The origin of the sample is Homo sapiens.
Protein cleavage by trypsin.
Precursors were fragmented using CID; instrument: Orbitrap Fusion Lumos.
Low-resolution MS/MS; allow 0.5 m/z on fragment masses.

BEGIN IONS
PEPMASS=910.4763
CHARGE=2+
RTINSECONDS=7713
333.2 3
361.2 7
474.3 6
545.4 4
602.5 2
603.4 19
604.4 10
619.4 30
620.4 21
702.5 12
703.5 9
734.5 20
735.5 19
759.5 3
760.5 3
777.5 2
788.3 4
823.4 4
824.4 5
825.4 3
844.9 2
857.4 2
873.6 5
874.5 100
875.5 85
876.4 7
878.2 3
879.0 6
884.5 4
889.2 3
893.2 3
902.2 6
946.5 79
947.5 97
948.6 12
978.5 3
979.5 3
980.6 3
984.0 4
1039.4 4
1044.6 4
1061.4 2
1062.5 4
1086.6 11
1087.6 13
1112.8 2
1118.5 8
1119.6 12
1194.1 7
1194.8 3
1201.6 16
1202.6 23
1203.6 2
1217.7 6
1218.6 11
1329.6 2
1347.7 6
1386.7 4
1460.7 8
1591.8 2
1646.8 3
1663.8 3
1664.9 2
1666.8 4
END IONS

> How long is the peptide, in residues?
14 residues long.

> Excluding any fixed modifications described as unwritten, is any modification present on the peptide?
Yes, specifically a TMT 6/10/11-plex tag on the N-terminus.

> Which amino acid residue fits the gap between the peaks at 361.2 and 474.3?
The gap is 113.1, which matches leucine or isoleucine (L/I), residue mass 113.1.

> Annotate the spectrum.
a1 at 333.2 | b1 at 361.2 | b2 at 474.3 | y5-NH3 at 602.5 | b3 at 603.4 | b3 M+1 at 604.4 | y5 at 619.4 | b4 at 702.5 | y6 at 734.5 | b5 at 759.5 | b6-NH3 at 857.4 | b6 at 874.5 | y8 at 946.5 | y9-NH3 at 1044.6 | y9 at 1061.4 | b8 at 1086.6 | y10 at 1118.5 | b9 at 1201.6 | y11 at 1217.7 | y12-NH3 at 1329.6

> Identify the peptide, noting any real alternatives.
[+229.1629]-MLEVGDPDDLAFLR, probability 99%

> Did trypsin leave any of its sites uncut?
Zero.

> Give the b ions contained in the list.
b1, b2, b3, b4, b5, b6, b8 and b9.

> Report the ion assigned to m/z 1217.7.
The m/z 1217.7 peak is y11, meaning the last 11 residues (VGDPDDLAFLR), charge 1+.

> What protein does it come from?
Mannosyl-oligosaccharide glucosidase (MOGS, Q13724), residues 522 to 535.